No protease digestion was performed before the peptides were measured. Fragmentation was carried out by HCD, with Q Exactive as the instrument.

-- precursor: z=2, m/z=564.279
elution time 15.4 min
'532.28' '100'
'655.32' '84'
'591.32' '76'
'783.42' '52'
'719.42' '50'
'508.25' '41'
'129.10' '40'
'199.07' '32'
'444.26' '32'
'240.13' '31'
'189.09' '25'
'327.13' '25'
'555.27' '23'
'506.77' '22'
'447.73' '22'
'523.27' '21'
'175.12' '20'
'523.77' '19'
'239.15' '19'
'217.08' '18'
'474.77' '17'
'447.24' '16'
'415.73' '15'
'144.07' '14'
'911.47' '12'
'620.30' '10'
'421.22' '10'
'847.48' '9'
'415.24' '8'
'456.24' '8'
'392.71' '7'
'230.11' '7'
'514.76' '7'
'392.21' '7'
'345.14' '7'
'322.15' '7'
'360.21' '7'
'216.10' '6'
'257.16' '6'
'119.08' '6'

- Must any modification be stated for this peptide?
  Yes. What should be reported: oxidation on M8.

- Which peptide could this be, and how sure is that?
  DTQKFSVM[Oxidation]R
ID confidence: confident

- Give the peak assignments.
  175.12 y1
189.09 a2
199.07 b2-H2O
217.08 b2
230.11 TQ internal
257.16 QK internal
322.15 y2
327.13 b3-H2O
345.14 b3
360.21 y6-CH4SO^2
392.21 y6^2
421.22 y3
444.26 y4-CH4SO
447.24 y7-H2O^2
447.73 y7-NH3^2
456.24 y7^2
474.77 y8-CH4SO^2
506.77 y8^2
508.25 y4
532.28 p-CH4SO^2
555.27 p-H2O^2
591.32 y5-CH4SO
620.30 b5
655.32 y5
719.42 y6-CH4SO
783.42 y6
847.48 y7-CH4SO
911.47 y7